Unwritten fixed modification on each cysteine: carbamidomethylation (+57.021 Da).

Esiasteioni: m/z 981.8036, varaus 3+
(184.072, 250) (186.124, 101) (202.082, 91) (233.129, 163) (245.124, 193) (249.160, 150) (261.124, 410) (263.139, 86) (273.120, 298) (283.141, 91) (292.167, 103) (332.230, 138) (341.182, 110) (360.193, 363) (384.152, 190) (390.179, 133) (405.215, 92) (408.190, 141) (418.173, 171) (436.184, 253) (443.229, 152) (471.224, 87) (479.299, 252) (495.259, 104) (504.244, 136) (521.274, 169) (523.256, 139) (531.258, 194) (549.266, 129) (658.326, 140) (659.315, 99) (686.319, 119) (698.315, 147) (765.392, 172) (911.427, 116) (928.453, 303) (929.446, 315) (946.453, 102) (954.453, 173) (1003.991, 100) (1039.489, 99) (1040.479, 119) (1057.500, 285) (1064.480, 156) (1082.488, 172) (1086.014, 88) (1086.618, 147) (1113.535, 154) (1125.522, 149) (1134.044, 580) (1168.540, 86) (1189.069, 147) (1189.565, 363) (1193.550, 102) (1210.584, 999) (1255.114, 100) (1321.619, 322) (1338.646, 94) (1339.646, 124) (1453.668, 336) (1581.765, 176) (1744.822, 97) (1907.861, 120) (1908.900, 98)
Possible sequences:
* GSGAYLQPYVYYKDQPGQYGNDFGKK	firm, 99%
PTMs: none; Explained intensity: 73%; Backbone bonds with an ion: 17 of 25; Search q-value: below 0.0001; From protein: Hypothetical lipoprotein (Fjoh_3186, A5FF13); Organism: Flavobacterium johnsoniae; Precursor neutral mass: 2942.389 Da; Order taken from the database: G1-G3, P8-Y9, G17-Q18, G20-D22, G24-K26
Ion assignments: {"b3-H2O": 184.072, "internal GK": 186.124, "b3": 202.082, "internal PY-CO": 233.129, "a4": 245.124, "internal PY": 261.124, "internal YV": 263.139, "b4": 273.120, "internal QPG": 283.141, "internal YK": 292.167, "y3": 332.230, "internal PYV": 360.193, "internal YLQ": 405.215, "a5": 408.190, "b5-H2O": 418.173, "b5": 436.184, "y4": 479.299, "a6": 521.274, "internal PYVY": 523.256, "b6-H2O": 531.258, "b6": 549.266, "b7-H2O": 659.315, "internal PYVYY": 686.319, "y7": 765.392, "y8-NH3": 911.427, "y8": 928.453, "y16^2": 954.453, "y17^2": 1003.991, "y9-NH3": 1039.489, "y10": 1113.535, "y19-NH3^2": 1125.522, "y19^2": 1134.044, "y20-H2O^2": 1189.069, "y20-NH3^2": 1189.565, "y11-NH3": 1193.550, "y11": 1210.584, "y12-NH3": 1321.619, "y12": 1338.646, "y12 iso1": 1339.646, "y13": 1453.668, "y14": 1581.765, "y15": 1744.822}

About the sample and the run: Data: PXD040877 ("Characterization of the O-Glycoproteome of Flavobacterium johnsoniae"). Organism of origin: Flavobacterium johnsoniae UW101. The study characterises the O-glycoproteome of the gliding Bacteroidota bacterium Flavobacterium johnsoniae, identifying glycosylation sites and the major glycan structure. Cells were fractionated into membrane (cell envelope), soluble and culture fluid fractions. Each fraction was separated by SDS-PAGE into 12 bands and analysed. Sample conditions: strain: UW101; extract: SDS-PAGE gel bands, trypsin digest. Cleaved with trypsin. Run on Orbitrap Fusion Lumos.